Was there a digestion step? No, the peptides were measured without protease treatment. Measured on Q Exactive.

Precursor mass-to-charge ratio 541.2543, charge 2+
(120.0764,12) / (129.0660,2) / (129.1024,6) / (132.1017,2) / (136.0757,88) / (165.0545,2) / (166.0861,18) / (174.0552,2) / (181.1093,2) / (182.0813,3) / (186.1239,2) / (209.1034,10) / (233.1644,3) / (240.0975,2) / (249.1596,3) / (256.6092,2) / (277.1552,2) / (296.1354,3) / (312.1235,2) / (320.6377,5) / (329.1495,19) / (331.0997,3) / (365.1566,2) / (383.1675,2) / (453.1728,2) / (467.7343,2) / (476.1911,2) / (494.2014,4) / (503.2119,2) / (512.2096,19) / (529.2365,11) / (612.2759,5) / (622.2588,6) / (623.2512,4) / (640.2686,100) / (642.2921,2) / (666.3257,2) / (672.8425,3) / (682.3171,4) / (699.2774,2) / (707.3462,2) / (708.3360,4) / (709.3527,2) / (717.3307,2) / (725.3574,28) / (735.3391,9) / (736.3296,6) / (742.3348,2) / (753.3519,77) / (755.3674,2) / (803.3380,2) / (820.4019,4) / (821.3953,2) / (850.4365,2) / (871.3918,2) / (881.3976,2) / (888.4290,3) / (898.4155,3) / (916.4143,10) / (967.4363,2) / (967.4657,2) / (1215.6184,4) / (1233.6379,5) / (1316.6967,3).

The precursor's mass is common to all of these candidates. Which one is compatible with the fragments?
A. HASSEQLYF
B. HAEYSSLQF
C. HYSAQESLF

A
The matched b and y ions number 11 for A, 3 for B and 3 for C.

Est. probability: 0.99
Assigned peaks: 136.08 = Y immonium; 166.09 = y1; 181.11 = a2; 209.10 = b2; 249.16 = int LY-28; 256.61 = b5(2+); 277.16 = int LY; 296.14 = b3; 312.12 = b6-17(2+); 320.64 = b6(2+); 329.15 = y2; 365.16 = b4-18; 383.17 = b4; 494.20 = b5-18; 512.21 = b5; 612.28 = a6; 622.26 = b6-18; 640.27 = b6; 725.36 = a7; 735.34 = b7-18; 736.33 = b7-17; 753.35 = b7; 916.41 = b8